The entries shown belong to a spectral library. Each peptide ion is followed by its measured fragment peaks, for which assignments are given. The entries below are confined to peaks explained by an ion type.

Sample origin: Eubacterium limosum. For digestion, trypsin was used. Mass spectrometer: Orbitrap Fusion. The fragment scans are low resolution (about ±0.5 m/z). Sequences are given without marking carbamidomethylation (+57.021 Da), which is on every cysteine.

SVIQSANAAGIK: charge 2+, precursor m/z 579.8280
{187.1, 43} b_2
{242.1, 169} y_2-H2O
{300.2, 85} b_3
{317.2, 165} y_3
{388.4, 77} y_4
{428.2, 137} b_4
{459.2, 100} y_5
{477.9, 195} y_10-H2O^2+
{486.9, 999} y_10^2+
{497.3, 64} b_5-H2O
{515.2, 102} b_5
{568.3, 255} b_6-H2O
{570.9, 544} precursor-H2O^2+
{573.5, 265} y_6
{574.4, 105} y_6 M+1
{644.4, 148} y_7
{645.4, 59} y_7 M+1
{731.3, 367} y_8
{771.3, 36} b_8
{825.3, 46} b_9-NH3
{842.5, 156} b_9
{843.4, 50} b_9 M+1
{859.5, 311} y_9
{860.5, 188} y_9 M+1
{972.6, 135} y_10
{973.6, 72} y_10 M+1
{995.6, 44} b_11-NH3
{1012.5, 216} b_11
{1013.6, 93} b_11 M+1
Posterior probability: 0.99

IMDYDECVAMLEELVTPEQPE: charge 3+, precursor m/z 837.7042
{355.2, 116} y_3-H2O
{356.1, 24} y_3-H2O M+1
{599.3, 530} y_5
{600.3, 138} y_5 M+1
{700.3, 520} y_6
{701.4, 171} y_6 M+1
{735.9, 42} b_12^2+
{767.5, 53} b_6
{799.4, 137} y_7
{800.5, 174} b_13^2+
{857.1, 287} b_14^2+
{906.7, 999} b_15^2+
{912.6, 19} y_8
{927.4, 21} b_7
{948.1, 44} b_16-H2O^2+
{957.2, 824} b_16^2+
{1026.5, 53} b_8
{1097.6, 50} b_9
{1098.5, 37} b_9 M+1
{1134.2, 130} b_19^2+
{1170.8, 21} y_10
{1228.4, 86} b_10
{1229.6, 44} b_10 M+1
{1341.6, 66} b_11
{1342.5, 28} b_11 M+1
{1599.6, 38} b_13
{1600.6, 27} b_13 M+1
{1811.9, 77} b_15
{1812.8, 80} b_15 M+1
{1912.8, 41} b_16
{1913.9, 39} b_16 M+1
Posterior probability: 0.99

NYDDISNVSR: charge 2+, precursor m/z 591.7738
{250.2, 331} a_2
{261.1, 70} b_2-NH3
{262.3, 287} y_2
{278.2, 277} b_2
{361.3, 105} y_3
{475.2, 265} y_4
{491.1, 69} b_4-NH3
{508.2, 109} b_4
{562.4, 644} y_5
{563.3, 111} y_5 M+1
{621.4, 248} b_5
{675.5, 281} y_6
{691.4, 119} b_6-NH3
{708.5, 109} b_6
{790.5, 253} y_7
{904.4, 152} b_8-NH3
{905.6, 999} y_8
{906.6, 313} y_8 M+1
{921.5, 129} b_8
Posterior probability: 0.99

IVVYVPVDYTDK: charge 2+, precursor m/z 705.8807
{213.1, 53} b_2
{312.2, 89} b_3
{447.3, 51} a_4
{475.3, 189} b_4
{476.3, 35} b_4 M+1
{546.4, 75} a_5
{574.3, 513} b_5
{575.3, 102} b_5 M+1
{599.8, 117} y_10^2+
{671.3, 27} b_6
{837.4, 999} y_7
{838.3, 321} y_7 M+1
{936.4, 231} y_8
{937.5, 98} y_8 M+1
{1099.5, 331} y_9
{1100.5, 170} y_9 M+1
{1198.5, 464} y_10
{1199.6, 230} y_10 M+1
Posterior probability: 0.99

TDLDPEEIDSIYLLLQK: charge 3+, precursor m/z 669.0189
{217.1, 115} b_2
{258.1, 67} y_2-NH3
{275.1, 59} y_2
{388.2, 512} y_3
{445.2, 207} b_4
{446.2, 65} b_4 M+1
{457.3, 88} b_8^2+
{484.4, 51} y_4-NH3
{501.3, 548} y_4
{502.3, 161} y_4 M+1
{558.4, 162} b_10^2+
{603.3, 71} y_10^2+
{605.9, 528} b_11-H2O^2+
{614.5, 335} y_5
{687.5, 90} b_12-H2O^2+
{696.4, 310} b_12^2+
{743.8, 89} b_13-H2O^2+
{752.9, 530} b_13^2+
{759.4, 81} y_6-H2O
{760.5, 156} y_6-NH3
{761.3, 64} y_6-NH3 M+1
{777.5, 866} y_6
{778.4, 356} y_6 M+1
{781.1, 566} y_13^2+
{800.4, 345} b_7 or b_14-H2O^2+
{809.5, 999} b_14^2+
{838.6, 381} y_14^2+
{866.1, 543} b_15^2+
{886.2, 94} y_15-H2O^2+
{890.5, 109} y_7
{895.1, 724} y_15^2+
{913.5, 125} b_8
{1028.3, 73} b_9
{1092.7, 109} y_9
{1097.5, 184} b_10-H2O
{1098.4, 162} b_10-H2O M+1
{1115.4, 134} b_10
{1228.5, 181} b_11
{1229.6, 112} b_11 M+1
{1391.6, 154} b_12
{1392.6, 126} b_12 M+1
{1504.6, 126} b_13
Posterior probability: 0.99